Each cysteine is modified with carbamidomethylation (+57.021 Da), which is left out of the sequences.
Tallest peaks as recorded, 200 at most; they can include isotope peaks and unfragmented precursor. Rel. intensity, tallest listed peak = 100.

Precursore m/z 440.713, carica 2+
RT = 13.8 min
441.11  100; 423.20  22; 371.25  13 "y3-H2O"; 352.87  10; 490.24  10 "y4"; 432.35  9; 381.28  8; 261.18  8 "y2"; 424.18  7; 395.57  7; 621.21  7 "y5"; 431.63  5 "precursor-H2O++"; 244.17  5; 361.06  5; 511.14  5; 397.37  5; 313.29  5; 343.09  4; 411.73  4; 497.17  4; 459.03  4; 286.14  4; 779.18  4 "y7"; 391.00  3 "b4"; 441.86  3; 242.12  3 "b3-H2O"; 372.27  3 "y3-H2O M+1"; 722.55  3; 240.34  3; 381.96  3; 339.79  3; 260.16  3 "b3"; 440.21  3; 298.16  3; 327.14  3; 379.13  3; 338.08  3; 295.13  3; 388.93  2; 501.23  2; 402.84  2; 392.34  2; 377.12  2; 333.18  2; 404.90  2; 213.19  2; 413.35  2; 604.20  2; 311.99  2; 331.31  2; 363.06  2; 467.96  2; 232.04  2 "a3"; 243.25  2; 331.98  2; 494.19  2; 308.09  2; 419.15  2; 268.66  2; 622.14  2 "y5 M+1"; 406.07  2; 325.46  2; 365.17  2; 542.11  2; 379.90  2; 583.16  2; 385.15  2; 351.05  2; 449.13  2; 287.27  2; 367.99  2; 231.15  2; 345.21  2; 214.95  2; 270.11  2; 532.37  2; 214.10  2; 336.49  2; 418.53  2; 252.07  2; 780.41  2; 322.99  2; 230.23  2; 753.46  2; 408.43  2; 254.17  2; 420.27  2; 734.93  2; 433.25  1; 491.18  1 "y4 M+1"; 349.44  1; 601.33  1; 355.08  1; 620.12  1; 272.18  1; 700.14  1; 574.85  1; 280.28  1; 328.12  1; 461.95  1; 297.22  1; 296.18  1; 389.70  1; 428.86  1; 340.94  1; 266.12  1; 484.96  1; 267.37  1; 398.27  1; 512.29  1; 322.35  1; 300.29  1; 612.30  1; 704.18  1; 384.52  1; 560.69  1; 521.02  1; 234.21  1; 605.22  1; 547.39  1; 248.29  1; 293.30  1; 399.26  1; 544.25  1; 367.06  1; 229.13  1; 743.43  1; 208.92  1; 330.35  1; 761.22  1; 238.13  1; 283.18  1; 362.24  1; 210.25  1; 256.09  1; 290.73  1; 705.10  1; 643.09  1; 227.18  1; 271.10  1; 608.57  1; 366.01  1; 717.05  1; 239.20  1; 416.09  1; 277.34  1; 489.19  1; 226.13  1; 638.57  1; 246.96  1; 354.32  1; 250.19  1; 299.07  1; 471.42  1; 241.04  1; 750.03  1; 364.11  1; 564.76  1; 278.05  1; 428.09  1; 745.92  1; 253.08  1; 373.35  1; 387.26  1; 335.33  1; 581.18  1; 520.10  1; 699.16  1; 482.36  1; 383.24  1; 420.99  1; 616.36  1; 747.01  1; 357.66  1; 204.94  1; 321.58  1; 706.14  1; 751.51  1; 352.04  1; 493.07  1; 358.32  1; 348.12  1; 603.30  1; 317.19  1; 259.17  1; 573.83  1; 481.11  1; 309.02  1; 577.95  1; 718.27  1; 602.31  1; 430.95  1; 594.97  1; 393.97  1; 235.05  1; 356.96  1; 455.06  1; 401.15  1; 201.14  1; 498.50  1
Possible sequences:
* TGTMTQNK (prob. 99%)
Modified residues: none; Elemental formula: C34H61N11O14S; Theoretical neutral mass: 879.4120 Da; Matched intensity: 13%; Bonds covered: 4 of 7; Protein: Calcium-transporting ATPase (yloB, O34431); Residues: 328-335; Organism: Bacillus subtilis; Measured neutral mass: 879.411 Da; Residues the ladder does not order: G2-T3, T5-Q6, N7-K8

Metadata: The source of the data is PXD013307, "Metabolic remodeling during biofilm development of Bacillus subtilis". The sample was obtained from Bacillus subtilis subsp. subtilis NCIB 3610 = ATCC 6051 = DSM 10. The protease here was trypsin. Tandem mass spectra were obtained by HCD. The fragment scans are low resolution (about ±0.5 m/z).